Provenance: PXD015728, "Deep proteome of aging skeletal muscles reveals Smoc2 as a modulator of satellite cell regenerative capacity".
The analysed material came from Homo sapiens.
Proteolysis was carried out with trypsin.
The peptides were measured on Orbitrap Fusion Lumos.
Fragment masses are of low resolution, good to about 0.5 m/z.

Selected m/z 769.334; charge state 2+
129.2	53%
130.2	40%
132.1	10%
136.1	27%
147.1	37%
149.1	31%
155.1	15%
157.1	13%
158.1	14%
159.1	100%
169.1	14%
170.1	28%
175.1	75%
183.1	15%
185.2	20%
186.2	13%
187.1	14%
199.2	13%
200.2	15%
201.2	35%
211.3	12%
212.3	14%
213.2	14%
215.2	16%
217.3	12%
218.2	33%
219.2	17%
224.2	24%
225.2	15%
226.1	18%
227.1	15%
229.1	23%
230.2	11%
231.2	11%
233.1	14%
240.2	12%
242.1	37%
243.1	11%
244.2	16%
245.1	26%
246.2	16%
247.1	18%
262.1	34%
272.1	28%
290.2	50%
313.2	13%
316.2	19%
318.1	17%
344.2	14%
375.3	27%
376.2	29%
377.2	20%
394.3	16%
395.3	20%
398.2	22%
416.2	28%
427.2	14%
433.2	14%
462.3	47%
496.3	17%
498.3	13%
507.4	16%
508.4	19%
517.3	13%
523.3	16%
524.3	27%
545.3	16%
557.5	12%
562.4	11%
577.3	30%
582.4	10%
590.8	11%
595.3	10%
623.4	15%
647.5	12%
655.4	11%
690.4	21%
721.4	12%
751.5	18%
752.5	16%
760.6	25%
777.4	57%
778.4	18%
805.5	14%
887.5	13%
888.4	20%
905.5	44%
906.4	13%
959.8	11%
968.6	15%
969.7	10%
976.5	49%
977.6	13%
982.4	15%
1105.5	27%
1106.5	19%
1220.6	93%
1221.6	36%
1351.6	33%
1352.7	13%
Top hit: WMDEAQSLDTADR, 0.99
Elemental formula: C63H96N18O25S
Bond coverage: 10 of 12
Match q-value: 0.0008
Source protein: N-alpha-acetyltransferase 16, NatA auxiliary subunit (NAA16, Q6N069)
Taxon: Homo sapiens
Peak identities: 1220.6 y11 | 175.1 y1 | 777.4 y7 | 290.2 y2 or a2 | 976.5 y9 | 462.3 y4 | 905.5 y8 | 1221.6 y11+i | 1351.6 y12 | 577.3 y5 | 272.1 y2-H2O | 1105.5 y10 | 760.6 parent-H2O(2+) | 690.4 y6 | 888.4 y8-NH3 | 1106.5 y10+i | 778.4 y7+i | 318.1 b2 | 158.1 y1-NH3 | 344.2 y3-NH3 | 433.2 b3 | 887.5 y8-H2O | 157.1 y1-H2O | 906.4 y8+i | 977.6 y9+i | 1352.7 y12+i